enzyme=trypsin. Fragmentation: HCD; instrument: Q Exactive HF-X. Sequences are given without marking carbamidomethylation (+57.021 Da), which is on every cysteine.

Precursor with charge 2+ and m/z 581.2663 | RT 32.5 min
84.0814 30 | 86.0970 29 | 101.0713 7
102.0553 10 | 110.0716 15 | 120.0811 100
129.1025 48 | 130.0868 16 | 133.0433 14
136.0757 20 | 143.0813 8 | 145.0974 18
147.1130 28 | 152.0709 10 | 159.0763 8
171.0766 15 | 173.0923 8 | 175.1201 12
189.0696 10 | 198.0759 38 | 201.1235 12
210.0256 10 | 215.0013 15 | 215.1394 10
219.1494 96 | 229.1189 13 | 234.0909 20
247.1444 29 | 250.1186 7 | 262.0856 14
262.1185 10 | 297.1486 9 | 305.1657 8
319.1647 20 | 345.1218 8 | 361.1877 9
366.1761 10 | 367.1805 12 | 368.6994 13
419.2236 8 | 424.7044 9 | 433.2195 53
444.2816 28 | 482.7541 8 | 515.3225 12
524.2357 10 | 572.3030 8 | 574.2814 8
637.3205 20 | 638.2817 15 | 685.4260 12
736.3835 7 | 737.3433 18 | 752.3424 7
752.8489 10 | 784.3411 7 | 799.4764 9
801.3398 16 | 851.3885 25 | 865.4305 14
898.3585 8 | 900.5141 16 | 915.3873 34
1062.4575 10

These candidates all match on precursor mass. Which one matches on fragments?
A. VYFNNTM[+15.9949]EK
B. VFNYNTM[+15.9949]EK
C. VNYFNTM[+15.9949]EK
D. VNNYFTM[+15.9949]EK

Select B (VFNYNTM[+15.9949]EK).

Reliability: near certain
Ion assignments: 120.0811 immonium F | 219.1494 a2 | 129.1025 y1-H2O | 915.3873 y7 | 84.0814 immonium K-NH3 | 247.1444 b2 | 147.1130 y1 | 851.3885 y7-CH4SO | 136.0757 immonium Y | 737.3433 y6-CH4SO | 801.3398 y6 | 130.0868 y1-NH3 | 1062.4575 y8 | 524.2357 y4 | 102.0553 immonium E | 361.1877 b3 | 898.3585 y7-NH3 | 574.2814 y5-CH4SO